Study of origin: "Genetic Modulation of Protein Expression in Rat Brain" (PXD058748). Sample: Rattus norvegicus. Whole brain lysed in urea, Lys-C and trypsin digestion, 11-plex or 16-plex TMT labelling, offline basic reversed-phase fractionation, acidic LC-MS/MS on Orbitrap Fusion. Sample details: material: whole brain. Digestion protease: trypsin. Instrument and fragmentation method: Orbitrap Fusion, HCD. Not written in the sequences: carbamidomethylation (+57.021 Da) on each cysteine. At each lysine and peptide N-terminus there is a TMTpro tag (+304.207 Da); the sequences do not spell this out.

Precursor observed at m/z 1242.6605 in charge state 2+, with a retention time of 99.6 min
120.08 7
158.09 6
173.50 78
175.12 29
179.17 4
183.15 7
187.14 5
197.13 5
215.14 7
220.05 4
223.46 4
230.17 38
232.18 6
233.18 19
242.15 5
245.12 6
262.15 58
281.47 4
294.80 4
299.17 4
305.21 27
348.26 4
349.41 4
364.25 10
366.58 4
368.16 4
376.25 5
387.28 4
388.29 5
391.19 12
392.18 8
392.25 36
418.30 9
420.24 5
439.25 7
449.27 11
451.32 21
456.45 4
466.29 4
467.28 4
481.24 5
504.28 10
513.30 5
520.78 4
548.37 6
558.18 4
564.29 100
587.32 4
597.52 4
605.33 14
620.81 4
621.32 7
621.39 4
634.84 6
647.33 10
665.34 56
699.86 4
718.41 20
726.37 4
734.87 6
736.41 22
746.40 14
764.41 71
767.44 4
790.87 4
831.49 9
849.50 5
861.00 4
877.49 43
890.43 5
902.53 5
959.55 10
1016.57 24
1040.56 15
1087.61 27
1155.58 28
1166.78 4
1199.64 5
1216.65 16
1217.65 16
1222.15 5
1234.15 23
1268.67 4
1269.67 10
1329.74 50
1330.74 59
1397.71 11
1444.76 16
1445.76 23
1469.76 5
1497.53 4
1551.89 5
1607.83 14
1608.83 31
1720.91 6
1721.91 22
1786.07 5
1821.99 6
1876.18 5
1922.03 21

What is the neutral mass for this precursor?
2483.306 Da, obtained as 2 × (m/z − 1.00728).

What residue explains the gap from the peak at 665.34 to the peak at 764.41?
The residue mass of valine (V) is 99.07, which matches the gap of 99.07.

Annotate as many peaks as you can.
175.12	y1+
262.15	y2+
391.19	y3+
504.28	y4+
605.33	y5+
718.41	y6+
831.49	y7+
902.53	y8+
959.55	y9+
1016.57	y10+
1087.61	y11+
1216.65	y12+
1329.74	y13+
1444.76	y14+
1607.83	y15+
1720.91	y16+
392.25	b1+
449.27	b2+
564.29	b3+
665.34	b4+
764.41	b5+
877.49	b6+
1040.56	b7+
1155.58	b8+
1268.67	b9+
1397.71	b10+
158.09	y1-NH3+
245.12	y2-NH3+
587.32	y5-H2O+
647.33	b4-H2O+
746.40	b5-H2O+
364.25	a1+
736.41	a5+
849.50	a6+
1234.15	precursor-NH3++
187.14	int(LT-CO)
197.13	int(LT-H2O)
215.14	int(LT)
242.15	int(GAL)
299.17	int(GGAL)
392.18	int(LYD)
305.21	tag ion
1217.65	y12+ 13C
1330.74	y13+ 13C
1445.76	y14+ 13C

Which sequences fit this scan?
SGDTVLYDLEAGGALLTLESR
Conf.: 99%